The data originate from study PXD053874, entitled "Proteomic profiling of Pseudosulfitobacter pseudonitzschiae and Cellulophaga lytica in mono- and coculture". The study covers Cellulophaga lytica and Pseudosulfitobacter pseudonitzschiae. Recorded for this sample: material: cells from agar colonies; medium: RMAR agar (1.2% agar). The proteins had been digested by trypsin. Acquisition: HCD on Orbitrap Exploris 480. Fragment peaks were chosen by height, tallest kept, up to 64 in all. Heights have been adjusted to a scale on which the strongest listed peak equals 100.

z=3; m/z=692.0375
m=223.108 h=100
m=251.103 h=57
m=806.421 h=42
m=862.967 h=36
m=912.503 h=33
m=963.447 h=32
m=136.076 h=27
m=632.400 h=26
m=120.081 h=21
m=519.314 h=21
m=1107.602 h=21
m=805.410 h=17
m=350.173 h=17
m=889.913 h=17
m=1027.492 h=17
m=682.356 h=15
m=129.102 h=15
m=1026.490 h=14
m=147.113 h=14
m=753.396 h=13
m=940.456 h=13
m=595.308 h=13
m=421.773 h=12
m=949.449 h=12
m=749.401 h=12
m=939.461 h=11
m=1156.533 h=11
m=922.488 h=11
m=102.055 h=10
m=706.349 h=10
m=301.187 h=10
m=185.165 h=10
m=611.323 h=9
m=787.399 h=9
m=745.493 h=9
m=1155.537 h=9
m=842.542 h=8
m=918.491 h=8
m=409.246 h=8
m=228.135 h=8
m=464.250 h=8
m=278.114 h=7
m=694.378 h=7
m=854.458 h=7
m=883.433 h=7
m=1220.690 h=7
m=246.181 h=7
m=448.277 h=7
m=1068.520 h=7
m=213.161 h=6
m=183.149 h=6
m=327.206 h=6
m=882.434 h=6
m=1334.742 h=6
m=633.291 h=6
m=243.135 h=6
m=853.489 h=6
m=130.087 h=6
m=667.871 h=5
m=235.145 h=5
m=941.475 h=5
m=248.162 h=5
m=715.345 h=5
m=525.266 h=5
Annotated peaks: y1-H2O (129.102), y1-NH3 (130.087), Imm-Y (136.076), y1 (147.113), VI-CO internal (185.165), VI internal (213.161), a2 (223.108), IN internal (228.135), y2 (246.181), b2 (251.103), NY internal (278.114), VIN internal (327.206), b3 (350.173), y3 (409.246), y5 (595.308), y12++ (667.871), b12-NH3++ (682.356), y6 (694.378), y13++ (749.401), y14++ (806.421), y15-NH3++ (854.458), y15++ (862.967), y16++ (912.503), y8 (922.488), y10 (1107.602), y11 (1220.690), y12 (1334.742)
Peptide call: SYVINYNLGKDLVADYVK, secure, 99%
Modifications: none | Calculated monoisotopic mass: 2073.0783 Da | Bond coverage: 13 of 17 | Protein match: DUF885 domain-containing protein (Celly_0996, F0RE63) | Protein positions: 384-401 | Species: Cellulophaga lytica | Residues whose order the peaks leave open: S1-Y2, G9-K10, D11-L12, A14-D15